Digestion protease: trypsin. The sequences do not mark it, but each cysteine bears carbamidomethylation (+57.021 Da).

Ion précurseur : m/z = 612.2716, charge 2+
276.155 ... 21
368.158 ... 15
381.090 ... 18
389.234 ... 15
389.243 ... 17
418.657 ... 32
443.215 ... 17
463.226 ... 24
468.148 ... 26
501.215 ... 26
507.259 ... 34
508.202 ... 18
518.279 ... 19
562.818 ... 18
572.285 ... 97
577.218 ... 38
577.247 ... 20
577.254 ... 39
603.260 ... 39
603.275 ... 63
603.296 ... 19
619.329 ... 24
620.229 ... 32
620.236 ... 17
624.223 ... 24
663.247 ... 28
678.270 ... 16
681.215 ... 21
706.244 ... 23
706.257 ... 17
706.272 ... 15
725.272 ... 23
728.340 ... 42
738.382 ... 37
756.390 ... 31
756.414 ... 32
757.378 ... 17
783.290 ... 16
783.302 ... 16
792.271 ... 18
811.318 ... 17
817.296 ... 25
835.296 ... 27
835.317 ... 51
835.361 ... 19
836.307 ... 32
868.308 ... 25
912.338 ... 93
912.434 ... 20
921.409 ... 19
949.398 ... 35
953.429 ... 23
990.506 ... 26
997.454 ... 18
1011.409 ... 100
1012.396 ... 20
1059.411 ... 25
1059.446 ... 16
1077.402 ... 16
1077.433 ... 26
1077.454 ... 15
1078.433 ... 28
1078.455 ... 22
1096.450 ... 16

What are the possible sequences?
(pyro)-QIY(ph)HTELEK
Reliability: secure

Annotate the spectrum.
- 603.260: parent-H2O++
- 738.382: y6-H2O+
- 756.390: y6+
- 1078.433: b8+ isotope
- 835.296: b6+
- 1077.433: b8+
- 468.148: b3+
- 817.296: b6-H2O+
- 1059.411: b8-H2O+
- 619.329: y5+
- 276.155: y2+
- 518.279: y4+
- 706.257: b5+
- 389.243: y3+

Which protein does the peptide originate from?
Pre-B-cell leukemia transcription factor 1 (PBX1, P40424), residues 159 to 167; the same sequence is also encoded elsewhere (other genes: 1).

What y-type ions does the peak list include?
y2, y3, y4, y5 and y6.

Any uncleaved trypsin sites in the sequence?
No.

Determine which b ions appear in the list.
b3, b5, b6 and b8.